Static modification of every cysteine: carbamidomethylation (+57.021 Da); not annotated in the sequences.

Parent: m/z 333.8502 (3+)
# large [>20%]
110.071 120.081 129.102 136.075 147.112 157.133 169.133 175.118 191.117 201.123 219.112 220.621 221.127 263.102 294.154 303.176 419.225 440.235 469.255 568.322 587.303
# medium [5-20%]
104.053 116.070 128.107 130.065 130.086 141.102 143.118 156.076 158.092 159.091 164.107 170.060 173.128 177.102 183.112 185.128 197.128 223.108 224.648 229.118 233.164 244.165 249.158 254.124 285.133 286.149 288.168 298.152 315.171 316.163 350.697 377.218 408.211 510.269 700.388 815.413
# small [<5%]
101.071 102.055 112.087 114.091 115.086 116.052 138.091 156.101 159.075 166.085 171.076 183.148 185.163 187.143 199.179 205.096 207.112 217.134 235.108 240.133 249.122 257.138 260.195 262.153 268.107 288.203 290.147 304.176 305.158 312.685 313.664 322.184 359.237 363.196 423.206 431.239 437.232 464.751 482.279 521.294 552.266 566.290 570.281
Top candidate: AIDIFHQR
Probability correct: 0.99
Chemical formula: C45H70N14O12
Precursor error: -1.0 ppm
Intensity explained: 41%
Cleavages seen: 7 of 7
Precursor neutral mass: 998.529 Da
Peaks accounted for:
- y1, 175.118
- y2, 303.176
- y3, 440.235
- y3 2+, 220.621
- y4, 587.303
- y4 2+, 294.154
- y5, 700.388
- y5 2+, 350.697
- y6, 815.413
- y6 2+, 408.211
- y7 2+, 464.751
- b2, 185.128
- y1-NH3, 158.092
- y2-NH3, 286.149
- y3-NH3, 423.206
- y4-NH3, 570.281
- a2, 157.133
- imm(Q), 101.071
- imm(H), 110.071
- imm(R-NH3), 112.087
- imm(F), 120.081

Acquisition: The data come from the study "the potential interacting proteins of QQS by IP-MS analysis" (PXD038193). Taxon: Arabidopsis thaliana. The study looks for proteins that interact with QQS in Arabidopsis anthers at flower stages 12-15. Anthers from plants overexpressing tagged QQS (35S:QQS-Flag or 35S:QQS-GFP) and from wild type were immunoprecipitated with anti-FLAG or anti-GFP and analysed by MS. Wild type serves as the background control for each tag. Sample conditions: material: anthers; time: flower stage 12-15; genotype: wild type; extract: anti-FLAG immunoprecipitation. Protein digestion was performed with trypsin. Fragmentation was carried out by HCD, with LTQ as the instrument.